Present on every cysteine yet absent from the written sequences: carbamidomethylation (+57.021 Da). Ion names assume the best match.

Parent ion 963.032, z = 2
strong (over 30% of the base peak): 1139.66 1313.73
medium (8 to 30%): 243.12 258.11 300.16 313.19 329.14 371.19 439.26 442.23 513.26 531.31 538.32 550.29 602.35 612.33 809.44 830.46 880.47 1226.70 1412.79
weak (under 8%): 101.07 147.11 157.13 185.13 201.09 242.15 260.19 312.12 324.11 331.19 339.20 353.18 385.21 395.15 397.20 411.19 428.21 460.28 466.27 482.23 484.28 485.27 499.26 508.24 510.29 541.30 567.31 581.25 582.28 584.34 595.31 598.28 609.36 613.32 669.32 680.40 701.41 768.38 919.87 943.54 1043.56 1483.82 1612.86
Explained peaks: 1139.66 -> y(11), 1313.73 -> y(13), 513.26 -> b(5), 442.23 -> b(4), 329.14 -> int(QEA), 258.11 -> int(QE), 1226.70 -> y(12), 612.33 -> b(6), 602.35 -> y(6), 313.19 -> b(3), 531.31 -> y(5), 538.32 -> int(PVLEV), 1412.79 -> y(14), 371.19 -> int(LQE), 830.46 -> y(8), 701.41 -> y(7), 101.07 -> Q immonium, 609.36 -> int(PVLEVA), 460.28 -> y(4), 157.13 -> a(2), 185.13 -> b(2), 428.21 -> int(QEAV), 943.54 -> y(9), 385.21 -> int(AEAL), 485.27 -> a(5), 1612.86 -> y(16), 353.18 -> int(LQE-H2O), 201.09 -> int(EA), 768.38 -> b(8)-H2O, 595.31 -> b(6)-NH3, 242.15 -> int(LQ), 1483.82 -> y(15), 584.34 -> y(6)-H2O, 147.11 -> y(1), 260.19 -> y(2)
Best hit: ALQEAVSSPVLEVAAEALK [0.99]
PTMs: none | Monoisotopic mass: 1924.0517 Da | Bonds covered: 15 of 18 | Precursor neutral mass: 1924.049 Da | Residues whose order the peaks leave open: A1-L2, P9-V10, E16-A17

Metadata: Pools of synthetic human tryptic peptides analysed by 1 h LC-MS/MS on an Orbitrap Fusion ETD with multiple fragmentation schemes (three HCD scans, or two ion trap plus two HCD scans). The sample: run type: standard. Ions fragmented via HCD. Sample: chemically synthesised peptides.